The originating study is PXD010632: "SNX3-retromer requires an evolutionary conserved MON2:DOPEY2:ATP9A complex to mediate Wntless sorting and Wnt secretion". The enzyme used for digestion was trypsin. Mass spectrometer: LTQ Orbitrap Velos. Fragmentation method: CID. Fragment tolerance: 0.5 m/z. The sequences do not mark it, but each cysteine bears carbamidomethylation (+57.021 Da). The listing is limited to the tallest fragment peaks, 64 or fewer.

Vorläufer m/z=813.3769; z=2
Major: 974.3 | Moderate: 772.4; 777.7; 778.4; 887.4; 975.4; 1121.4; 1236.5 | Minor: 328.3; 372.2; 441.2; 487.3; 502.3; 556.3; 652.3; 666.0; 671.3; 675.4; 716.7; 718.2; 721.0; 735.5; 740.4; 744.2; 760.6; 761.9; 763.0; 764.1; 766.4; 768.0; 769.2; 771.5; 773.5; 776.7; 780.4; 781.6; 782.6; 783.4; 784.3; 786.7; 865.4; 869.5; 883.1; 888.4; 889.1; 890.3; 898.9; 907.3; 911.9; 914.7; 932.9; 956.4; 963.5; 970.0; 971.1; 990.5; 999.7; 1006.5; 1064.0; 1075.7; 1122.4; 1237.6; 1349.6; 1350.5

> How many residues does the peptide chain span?
The peptide has 13 residues.

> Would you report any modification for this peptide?
Yes, report a heavy SILAC label on R13.

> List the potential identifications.
EFIDFSDTDEVFR[+6.0201] (99%)

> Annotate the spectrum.
328.3: y2, 372.2: b3-H2O, 487.3: b4-H2O, 556.3: y4, 652.3: b5, 671.3: y5, 675.4: y11 2+, 772.4: y6, 773.5: y6 iso1, 887.4: y7, 888.4: y7 iso1, 956.4: y8-H2O, 974.3: y8, 975.4: y8 iso1, 1121.4: y9, 1122.4: y9 iso1, 1236.5: y10, 1237.6: y10 iso1, 1349.6: y11, 1350.5: y11 iso1

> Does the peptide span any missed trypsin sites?
Missed sites: 0.

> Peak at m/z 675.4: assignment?
m/z 675.4 = y11 2+; the last 11 residues (IDFSDTDEVFR), charge 2+.

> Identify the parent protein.
Exportin-4 (XPO4, Q9C0E2), residues 925 to 937.